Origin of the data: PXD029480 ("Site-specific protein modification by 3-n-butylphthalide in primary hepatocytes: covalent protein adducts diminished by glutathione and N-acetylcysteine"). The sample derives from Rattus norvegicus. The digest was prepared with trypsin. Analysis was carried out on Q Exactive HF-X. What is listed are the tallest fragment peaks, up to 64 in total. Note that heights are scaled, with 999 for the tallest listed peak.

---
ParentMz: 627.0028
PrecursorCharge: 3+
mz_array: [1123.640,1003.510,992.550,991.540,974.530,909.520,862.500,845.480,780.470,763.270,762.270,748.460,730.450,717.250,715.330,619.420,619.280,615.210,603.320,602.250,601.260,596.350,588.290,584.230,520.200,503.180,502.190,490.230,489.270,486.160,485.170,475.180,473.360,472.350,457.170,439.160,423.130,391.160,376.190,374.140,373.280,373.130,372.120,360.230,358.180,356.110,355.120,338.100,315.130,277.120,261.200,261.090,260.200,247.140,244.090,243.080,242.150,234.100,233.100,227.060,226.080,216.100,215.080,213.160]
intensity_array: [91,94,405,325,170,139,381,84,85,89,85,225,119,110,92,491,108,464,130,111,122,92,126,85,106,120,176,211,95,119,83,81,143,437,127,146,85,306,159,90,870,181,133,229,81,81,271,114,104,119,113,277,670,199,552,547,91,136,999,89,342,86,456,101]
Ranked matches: {"LQDQAAETIEALHAAGLK": "90%"}
Mods: none; Elemental formula: C81H135N23O28; Calculated mass: 1877.9847 Da; Bonds covered: 6 of 17; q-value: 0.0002; Neutral mass: 1877.987 Da
Peak annotations:
y_2	260.200
y_6	596.350
y_8	780.470
y_9	909.520
y_11	1123.640
b_2	242.150